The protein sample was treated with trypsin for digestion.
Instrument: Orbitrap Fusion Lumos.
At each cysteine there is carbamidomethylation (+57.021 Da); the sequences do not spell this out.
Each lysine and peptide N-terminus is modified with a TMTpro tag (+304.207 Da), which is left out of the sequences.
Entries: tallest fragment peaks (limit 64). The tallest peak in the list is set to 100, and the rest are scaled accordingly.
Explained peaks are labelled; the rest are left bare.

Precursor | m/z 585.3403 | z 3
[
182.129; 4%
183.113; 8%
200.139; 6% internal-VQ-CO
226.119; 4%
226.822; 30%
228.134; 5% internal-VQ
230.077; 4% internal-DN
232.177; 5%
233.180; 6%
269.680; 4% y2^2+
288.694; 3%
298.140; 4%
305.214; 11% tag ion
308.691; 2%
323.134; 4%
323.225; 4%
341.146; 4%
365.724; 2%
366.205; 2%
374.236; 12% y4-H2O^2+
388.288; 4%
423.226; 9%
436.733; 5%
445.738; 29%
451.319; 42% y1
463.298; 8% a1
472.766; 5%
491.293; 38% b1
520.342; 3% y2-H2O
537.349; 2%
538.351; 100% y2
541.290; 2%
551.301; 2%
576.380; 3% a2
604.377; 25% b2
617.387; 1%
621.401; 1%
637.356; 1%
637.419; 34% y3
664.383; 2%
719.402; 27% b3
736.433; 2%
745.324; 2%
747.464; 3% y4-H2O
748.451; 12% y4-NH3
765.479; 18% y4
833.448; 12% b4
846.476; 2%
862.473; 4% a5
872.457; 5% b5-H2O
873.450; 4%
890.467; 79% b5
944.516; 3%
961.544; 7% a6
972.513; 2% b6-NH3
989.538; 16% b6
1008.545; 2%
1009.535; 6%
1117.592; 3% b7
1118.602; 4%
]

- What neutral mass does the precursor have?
  It is 1752.999 Da, since (m/z − 1.00728) × 3 gives that value.

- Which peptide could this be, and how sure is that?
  {"WIDNGVQVSK": "99%"}

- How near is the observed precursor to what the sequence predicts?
  Calculation gives m/z 585.3413, hence an error of -1.6 ppm.